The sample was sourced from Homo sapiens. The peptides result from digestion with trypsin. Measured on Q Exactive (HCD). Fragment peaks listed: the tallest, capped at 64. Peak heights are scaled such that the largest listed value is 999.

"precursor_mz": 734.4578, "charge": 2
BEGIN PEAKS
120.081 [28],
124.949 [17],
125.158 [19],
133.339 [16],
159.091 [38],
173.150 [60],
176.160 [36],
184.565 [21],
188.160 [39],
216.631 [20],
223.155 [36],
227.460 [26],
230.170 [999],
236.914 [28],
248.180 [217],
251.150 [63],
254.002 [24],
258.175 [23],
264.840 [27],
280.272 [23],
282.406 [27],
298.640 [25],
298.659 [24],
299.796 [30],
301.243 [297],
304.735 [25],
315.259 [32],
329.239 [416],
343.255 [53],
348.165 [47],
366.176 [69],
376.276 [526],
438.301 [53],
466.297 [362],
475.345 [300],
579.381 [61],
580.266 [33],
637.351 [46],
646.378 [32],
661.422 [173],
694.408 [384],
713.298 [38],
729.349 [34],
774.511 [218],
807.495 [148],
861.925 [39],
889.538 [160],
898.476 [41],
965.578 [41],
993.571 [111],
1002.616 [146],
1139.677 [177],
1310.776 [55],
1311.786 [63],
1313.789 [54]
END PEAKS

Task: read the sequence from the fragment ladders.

The precursor ion (m/z 734.4578, charge 2+) has a neutral mass of 1466.901 Da.

Reading the y ions from the C-terminus, with water plus a proton (19.018) as the start:
y1 376.276: +357.258 = K(+229.16)
y2 475.345: +99.069 = V
y3 661.422: +186.077 = W
y4 774.511: +113.089 = L/I
y5 889.538: +115.027 = D
y6 1002.616: +113.078 = L/I
y7 1139.677: +137.061 = H
From the final y ion to the full peptide (MH+): 328.23 = V with the terminal +229.16

With a proton (1.007) as the starting point, the b ladder from the N-terminus reads:
b1 329.239: +328.232 = V with the terminal +229.16
b2 466.297: +137.058 = H
b3 579.381: +113.084 = L/I
b4 694.408: +115.027 = D
b5 807.495: +113.087 = L/I
b6 993.571: +186.076 = W
From the final b ion to the full peptide (MH+, water subtracted): 456.33 = maybe K(+229.16) + V; order not shown

The spectrum is assigned to [+229.1629]-VHLDLWVK[+229.1629], calculated mass 1466.902 Da. Caveat: nothing in these steps tells L from I.

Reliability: 99%
Peaks accounted for:
159.091	imm. W
223.155	int(HL-28)
230.170	cleaved tag
251.150	int(HL)
301.243	a(1)
329.239	b(1)
366.176	int(HLD)
376.276	y(1)
438.301	a(2)
466.297	b(2)
475.345	y(2)
579.381	b(3)
661.422	y(3)
694.408	b(4)
774.511	y(4)
807.495	b(5)
889.538	y(5)
965.578	a(6)
993.571	b(6)
1002.616	y(6)
1139.677	y(7)